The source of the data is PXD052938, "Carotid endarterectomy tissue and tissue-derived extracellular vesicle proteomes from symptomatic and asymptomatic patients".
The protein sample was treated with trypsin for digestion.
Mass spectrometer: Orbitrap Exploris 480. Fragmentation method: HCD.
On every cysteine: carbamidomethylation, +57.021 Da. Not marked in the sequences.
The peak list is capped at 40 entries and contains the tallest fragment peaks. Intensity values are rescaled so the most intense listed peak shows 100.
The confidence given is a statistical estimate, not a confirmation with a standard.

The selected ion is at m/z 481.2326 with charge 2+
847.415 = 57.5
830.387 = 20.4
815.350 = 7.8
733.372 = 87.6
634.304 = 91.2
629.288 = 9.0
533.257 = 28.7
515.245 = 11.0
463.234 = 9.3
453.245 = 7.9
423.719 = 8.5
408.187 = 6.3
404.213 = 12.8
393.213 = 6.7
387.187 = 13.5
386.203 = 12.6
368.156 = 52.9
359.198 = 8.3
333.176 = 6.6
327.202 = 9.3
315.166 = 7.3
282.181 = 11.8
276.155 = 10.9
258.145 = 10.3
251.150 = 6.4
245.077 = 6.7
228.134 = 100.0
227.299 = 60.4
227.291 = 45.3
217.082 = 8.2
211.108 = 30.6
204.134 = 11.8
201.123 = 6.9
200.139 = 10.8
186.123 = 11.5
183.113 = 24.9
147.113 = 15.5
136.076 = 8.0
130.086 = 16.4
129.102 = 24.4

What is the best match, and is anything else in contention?
N[+0.9840]LREDGEK
Posterior probability: 85%
Close rivals: none of these - 15%

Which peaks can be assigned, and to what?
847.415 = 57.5 n/a
830.387 = 20.4 n/a
815.350 = 7.8 b7
733.372 = 87.6 n/a
634.304 = 91.2 n/a
629.288 = 9.0 b5
533.257 = 28.7 n/a
515.245 = 11.0 n/a
463.234 = 9.3 n/a
453.245 = 7.9 n/a
423.719 = 8.5 y7++
408.187 = 6.3 n/a
404.213 = 12.8 n/a
393.213 = 6.7 n/a
387.187 = 13.5 n/a
386.203 = 12.6 n/a
368.156 = 52.9 n/a
359.198 = 8.3 n/a
333.176 = 6.6 y3
327.202 = 9.3 n/a
315.166 = 7.3 y3-H2O
282.181 = 11.8 n/a
276.155 = 10.9 y2
258.145 = 10.3 y2-H2O
251.150 = 6.4 n/a
245.077 = 6.7 n/a
228.134 = 100.0 n/a
227.299 = 60.4 n/a
227.291 = 45.3 n/a
217.082 = 8.2 n/a
211.108 = 30.6 b2-H2O
204.134 = 11.8 n/a
201.123 = 6.9 a2
200.139 = 10.8 n/a
186.123 = 11.5 n/a
183.113 = 24.9 n/a
147.113 = 15.5 y1
136.076 = 8.0 n/a
130.086 = 16.4 y1-NH3
129.102 = 24.4 y1-H2O

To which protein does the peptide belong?
Guanine nucleotide-binding protein G(i) subunit alpha-3 (GNAI3, P08754), residues 22 to 29; the same sequence is also encoded elsewhere (other genes: 2).

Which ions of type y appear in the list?
y1, y2, y3 and y7.

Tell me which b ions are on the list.
b5 and b7.

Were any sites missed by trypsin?
Missed cleavage count: 1; located after R3.